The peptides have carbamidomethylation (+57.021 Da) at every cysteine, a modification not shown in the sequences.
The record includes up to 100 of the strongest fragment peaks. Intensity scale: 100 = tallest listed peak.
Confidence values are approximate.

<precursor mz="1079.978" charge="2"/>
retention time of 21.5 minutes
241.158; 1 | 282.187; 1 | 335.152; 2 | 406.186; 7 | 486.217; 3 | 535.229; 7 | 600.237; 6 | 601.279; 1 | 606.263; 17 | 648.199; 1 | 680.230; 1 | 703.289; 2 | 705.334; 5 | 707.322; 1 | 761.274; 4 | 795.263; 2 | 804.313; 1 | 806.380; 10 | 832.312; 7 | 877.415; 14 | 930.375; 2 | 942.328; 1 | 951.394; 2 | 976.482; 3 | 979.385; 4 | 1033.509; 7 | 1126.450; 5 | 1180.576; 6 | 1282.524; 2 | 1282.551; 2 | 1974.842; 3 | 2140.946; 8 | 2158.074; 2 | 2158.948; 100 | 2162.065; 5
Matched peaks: y2 at 335.152 | y3 at 406.186 | b5 at 486.217 | y4 at 535.229 | y5 at 606.263 | y6 at 705.334 | b7 at 761.274 | a8 at 804.313 | y7 at 806.380 | b8 at 832.312 | y8 at 877.415 | y9 at 976.482 | b9 at 979.385 | y10 at 1033.509 | b10 at 1126.450 | y11 at 1180.576 | b12 at 1282.551 | y18 at 1974.842 | parent at 2158.948
Best candidate: ALDGEDCAFFGVATVAEACR
ID confidence: 0.99
Formula: C91H139N25O32S2; Calculated monoisotopic mass: 2157.9459 Da; Explained intensity: 84%; Bonds covered: 14 of 19; Source protein: Alanine racemase (Amuc_1850, B2UN53); Residues: 53-72; Taxon: Akkermansia muciniphila; Precursor neutral mass: 2157.941 Da

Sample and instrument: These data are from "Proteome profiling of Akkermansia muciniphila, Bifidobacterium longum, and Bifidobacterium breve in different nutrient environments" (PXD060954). Sample origin: Akkermansia muciniphila ATCC BAA-835. Cell pellets lysed in 8 M urea, reduced, FASP alkylation and trypsin digestion, C18 ZipTip desalting; nanoElute C18 (25 cm Aurora) separation on a timsTOF Pro in positive DDA-PASEF mode; spectral counting (NSAF) quantification. Conditions of this sample: strain: ATCC BAA-835; treatment: monoculture; medium: BHI base medium; material: cell pellet; time: 24 h. Proteins were proteolysed with trypsin. The mass spectrometer used for acquisition was timsTOF Pro.